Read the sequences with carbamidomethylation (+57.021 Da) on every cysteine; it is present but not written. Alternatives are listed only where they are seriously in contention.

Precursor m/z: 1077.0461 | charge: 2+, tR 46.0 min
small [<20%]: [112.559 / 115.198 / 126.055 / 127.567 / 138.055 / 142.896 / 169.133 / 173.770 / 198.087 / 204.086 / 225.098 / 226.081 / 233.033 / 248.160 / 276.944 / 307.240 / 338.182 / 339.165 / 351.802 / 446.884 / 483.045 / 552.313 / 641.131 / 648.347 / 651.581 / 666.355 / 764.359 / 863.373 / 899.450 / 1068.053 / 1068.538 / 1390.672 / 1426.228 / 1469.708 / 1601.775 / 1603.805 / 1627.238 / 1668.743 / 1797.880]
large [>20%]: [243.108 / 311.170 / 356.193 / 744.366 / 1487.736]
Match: QNLPVNPPSSLEIAQAMDTK
Chance of being right: 90%
Elemental formula: C92H153N25O32S
Theoretical neutral mass: 2152.0834 Da
Precursor error: -2.7 ppm
Bonds covered: 7 of 19
Observed mass: 2152.078 Da
Labelled peaks: 225.098 = b2-H2O; 226.081 = b2-NH3; 243.108 = b2; 248.160 = y2; 311.170 = PVN internal; 338.182 = b3-H2O; 339.165 = b3-NH3; 356.193 = b3; 552.313 = b5; 648.347 = b6-H2O; 666.355 = b6; 744.366 = y14++; 764.359 = y7; 899.450 = y17++; 1068.053 = precursor-H2O++; 1068.538 = precursor-NH3++; 1390.672 = y13; 1469.708 = y14-H2O; 1487.736 = y14; 1601.775 = y15; 1797.880 = y17

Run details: The sample was obtained from Homo sapiens. Fragmentation = HCD.